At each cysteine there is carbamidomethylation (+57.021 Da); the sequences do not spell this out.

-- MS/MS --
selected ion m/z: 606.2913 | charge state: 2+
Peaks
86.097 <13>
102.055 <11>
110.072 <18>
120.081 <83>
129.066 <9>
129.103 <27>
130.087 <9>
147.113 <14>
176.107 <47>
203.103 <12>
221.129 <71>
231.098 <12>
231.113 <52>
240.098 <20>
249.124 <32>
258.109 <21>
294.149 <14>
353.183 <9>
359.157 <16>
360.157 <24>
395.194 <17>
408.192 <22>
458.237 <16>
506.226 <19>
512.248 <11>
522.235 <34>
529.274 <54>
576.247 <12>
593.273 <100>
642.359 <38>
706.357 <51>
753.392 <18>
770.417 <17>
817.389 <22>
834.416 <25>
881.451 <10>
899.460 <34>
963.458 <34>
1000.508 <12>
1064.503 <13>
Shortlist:
* FTEQIANNM[+15.9949]K	0.99
Theoretical neutral mass: 1210.5652 Da | Intensity explained: 87% | Bond coverage: 9 of 9 | Precursor neutral mass: 1210.568 Da | Stretches of unproven order: none
Annotation: y(5) = 593.27, immonium F = 120.08, a(2) = 221.13, y(5)-CH4SO = 529.27, b(2)-H2O = 231.11, y(6) = 706.36, y(6)-CH4SO = 642.36, y(8) = 963.46, y(4) = 522.24, y(8)-CH4SO = 899.46, b(2) = 249.12, y(1)-H2O = 129.10, y(7) = 834.42, b(3)-H2O = 360.16, y(7)-NH3 = 817.39, y(3) = 408.19, EQ internal = 258.11, EQ-H2O internal = 240.10, b(4) = 506.23, y(7)-CH4SO = 770.42, y(4)-CH4SO = 458.24, TEQ internal = 359.16, y(2) = 294.15, y(1) = 147.11, y(9) = 1064.50, immonium L/I = 86.10, TE internal = 231.10, y(5)-NH3 = 576.25, y(9)-CH4SO = 1000.51, TE-CO internal = 203.10, immonium E = 102.06, y(1)-NH3 = 130.09

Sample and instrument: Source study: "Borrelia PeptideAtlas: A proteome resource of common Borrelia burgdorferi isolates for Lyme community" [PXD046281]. organism=Borreliella burgdorferi.